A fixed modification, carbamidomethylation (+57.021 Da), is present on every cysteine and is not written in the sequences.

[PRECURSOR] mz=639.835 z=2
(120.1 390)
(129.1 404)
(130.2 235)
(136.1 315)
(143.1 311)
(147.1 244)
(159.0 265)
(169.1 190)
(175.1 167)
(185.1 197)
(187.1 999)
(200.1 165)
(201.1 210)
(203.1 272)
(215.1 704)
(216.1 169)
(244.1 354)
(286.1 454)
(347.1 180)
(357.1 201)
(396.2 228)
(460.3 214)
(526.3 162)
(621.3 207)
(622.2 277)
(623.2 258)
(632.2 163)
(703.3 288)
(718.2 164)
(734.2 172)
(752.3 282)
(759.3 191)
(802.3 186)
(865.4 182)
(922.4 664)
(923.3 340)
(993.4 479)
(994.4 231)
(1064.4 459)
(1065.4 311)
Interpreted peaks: 147.1: y1, 347.1: y3, 460.3: y4, 752.3: y6, 865.4: y7, 922.4: y8, 993.4: y9, 1064.4: y10, 215.1: b2, 286.1: b3, 357.1: b4, 129.1: y1-H2O, 200.1: y2-H2O, 201.1: y2-NH3, 734.2: y6-H2O, 396.2: b5-H2O, 187.1: a2, 136.1: immonium Y, 923.3: y8 13C, 994.4: y9 13C, 1065.4: y10 13C
Candidate: DVAAGLEYLEAK
Confidence: 99%
Not ruled out: none in contention
Backbone bonds with an ion: 8 of 11; Measured neutral mass: 1277.655 Da; Order taken from the database: D1-V2, E7-Y8, E10-A11

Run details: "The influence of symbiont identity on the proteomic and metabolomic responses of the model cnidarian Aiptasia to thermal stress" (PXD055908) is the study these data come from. organism=Exaiptasia diaphana. Sample conditions: material: host tissue fraction (symbionts removed). The protease here was trypsin. MS instrument: Orbitrap Fusion Lumos | fragmentation: HCD. MS2 resolution: low (0.5 m/z tolerance).